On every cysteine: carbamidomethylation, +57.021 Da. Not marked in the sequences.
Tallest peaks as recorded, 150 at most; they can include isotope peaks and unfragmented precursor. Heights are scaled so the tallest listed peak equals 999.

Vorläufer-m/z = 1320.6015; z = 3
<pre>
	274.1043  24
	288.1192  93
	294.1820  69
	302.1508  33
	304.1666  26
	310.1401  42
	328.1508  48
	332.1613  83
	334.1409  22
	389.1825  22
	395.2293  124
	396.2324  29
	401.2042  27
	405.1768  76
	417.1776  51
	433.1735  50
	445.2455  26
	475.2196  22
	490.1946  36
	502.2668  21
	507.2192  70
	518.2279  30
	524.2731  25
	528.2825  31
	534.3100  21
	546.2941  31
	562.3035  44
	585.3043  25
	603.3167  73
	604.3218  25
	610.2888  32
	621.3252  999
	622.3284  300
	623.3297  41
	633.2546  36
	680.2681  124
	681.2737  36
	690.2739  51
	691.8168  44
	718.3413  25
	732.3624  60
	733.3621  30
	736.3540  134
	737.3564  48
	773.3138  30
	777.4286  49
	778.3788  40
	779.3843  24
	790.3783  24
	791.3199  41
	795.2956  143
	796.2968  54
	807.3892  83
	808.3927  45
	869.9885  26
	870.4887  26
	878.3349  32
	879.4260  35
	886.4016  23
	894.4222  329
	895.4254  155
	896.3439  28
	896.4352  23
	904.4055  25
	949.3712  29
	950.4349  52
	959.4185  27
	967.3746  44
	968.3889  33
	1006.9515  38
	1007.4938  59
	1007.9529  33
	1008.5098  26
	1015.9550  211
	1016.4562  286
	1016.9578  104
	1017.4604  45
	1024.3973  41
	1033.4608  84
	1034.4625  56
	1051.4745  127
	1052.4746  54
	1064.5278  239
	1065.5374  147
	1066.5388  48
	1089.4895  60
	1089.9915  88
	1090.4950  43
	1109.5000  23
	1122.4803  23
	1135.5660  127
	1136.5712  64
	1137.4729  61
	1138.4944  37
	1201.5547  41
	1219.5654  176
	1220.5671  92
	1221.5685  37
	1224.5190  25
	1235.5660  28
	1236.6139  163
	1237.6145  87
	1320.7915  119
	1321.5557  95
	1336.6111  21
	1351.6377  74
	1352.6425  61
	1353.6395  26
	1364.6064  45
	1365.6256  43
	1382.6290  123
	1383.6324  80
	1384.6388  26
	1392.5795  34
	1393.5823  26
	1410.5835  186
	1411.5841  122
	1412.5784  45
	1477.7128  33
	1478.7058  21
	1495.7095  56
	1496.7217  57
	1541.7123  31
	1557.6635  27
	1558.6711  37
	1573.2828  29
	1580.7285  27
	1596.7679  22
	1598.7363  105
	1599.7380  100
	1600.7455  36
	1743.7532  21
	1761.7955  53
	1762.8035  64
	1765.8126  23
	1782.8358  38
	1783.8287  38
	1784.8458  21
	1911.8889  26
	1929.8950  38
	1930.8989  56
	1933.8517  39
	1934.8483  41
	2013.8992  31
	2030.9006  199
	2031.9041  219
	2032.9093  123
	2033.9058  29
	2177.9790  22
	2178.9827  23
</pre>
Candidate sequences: {"FLGPFSEGDTPAYLTGEFPGDYGW(+3.99)DTAGLSADPETFK": 0.90}
Modifications: oxidation to kynurenine on W24
Monoisotopic mass: 3958.7738 Da
Share of listed intensity explained: 77%
Measured neutral mass: 3958.783 Da
Marked peaks:
- 274.1043: int(SEG)
- 288.1192: int(TGE)
- 294.1820: y2
- 302.1508: int(GPF)
- 310.1401: int(PET-H2O)
- 328.1508: int(PET)
- 332.1613: int(PFS)
- 334.1409: int(GEF)
- 389.1825: int(GPFS)
- 395.2293: y3
- 396.2324: y3 isotope
- 401.2042: int(LTGE)
- 417.1776: int(FPGD)
- 433.1735: int(PGDY)
- 445.2455: int(PAYL)
- 475.2196: int(PETF)
- 490.1946: int(PGDYG)
- 518.2279: int(PFSEG)
- 524.2731: y4
- 534.3100: a5
- 546.2941: int(PAYLT)
- 562.3035: b5
- 603.3167: y5-H2O
- 604.3218: y5-H2O isotope
- 621.3252: y5
- 622.3284: y5 isotope
- 623.3297: y5 2nd isotope
- 633.2546: int(PFSEGD)
- 680.2681: int(PGDYGW(+3.99))
- 681.2737: int(PGDYGW(+3.99)) isotope
- 718.3413: y6-H2O
- 736.3540: y6
- 737.3564: y6 isotope
- 778.3788: b7
- 779.3843: b7 isotope
- 807.3892: y7
- 808.3927: y7 isotope
- 894.4222: y8
- 895.4254: y8 isotope
- 896.4352: y8 2nd isotope
- 950.4349: b9
- 1006.9515: y19-H2O++
- 1015.9550: y19++
- 1016.4562: y19++ isotope
- 1016.9578: y19++ 2nd isotope
- 1017.4604: y19++ 3rd isotope
- 1033.4608: b10-H2O
- 1034.4625: b10-H2O isotope
- 1051.4745: b10
- 1052.4746: b10 isotope
- 1064.5278: y10
- 1065.5374: y10 isotope
- 1066.5388: y10 2nd isotope
- 1089.4895: y20++
- 1089.9915: y20++ isotope
- 1090.4950: y20++ 2nd isotope
- 1135.5660: y11
- 1136.5712: y11 isotope
- 1201.5547: b12-H2O
- 1219.5654: b12
- 1220.5671: b12 isotope
- 1221.5685: b12 2nd isotope
- 1236.6139: y12
- 1237.6145: y12 isotope
- 1351.6377: y13
- 1352.6425: y13 isotope
- 1353.6395: y13 2nd isotope
- 1364.6064: b13-H2O
- 1382.6290: b13
- 1383.6324: b13 isotope
- 1384.6388: b13 2nd isotope
- 1477.7128: b14-H2O
- 1478.7058: b14-H2O isotope
- 1495.7095: b14
- 1496.7217: b14 isotope
- 1541.7123: y14
- 1580.7285: y15-H2O
- 1596.7679: b15
- 1598.7363: y15
- 1599.7380: y15 isotope
- 1600.7455: y15 2nd isotope
- 1761.7955: y16
- 1762.8035: y16 isotope
- 1782.8358: b17
- 1783.8287: b17 isotope
- 1784.8458: b17 2nd isotope
- 1911.8889: b18-H2O
- 1929.8950: b18
- 1930.8989: b18 isotope
- 1933.8517: y18
- 1934.8483: y18 isotope
- 2030.9006: y19
- 2031.9041: y19 isotope
- 2032.9093: y19 2nd isotope
- 2033.9058: y19 3rd isotope
- 2177.9790: y20
- 2178.9827: y20 isotope

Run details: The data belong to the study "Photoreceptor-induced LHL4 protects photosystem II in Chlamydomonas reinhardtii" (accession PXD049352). The sample was obtained from Chlamydomonas reinhardtii. Digestion of the proteins employed trypsin. What were the spectra measured on? Orbitrap Exploris 480.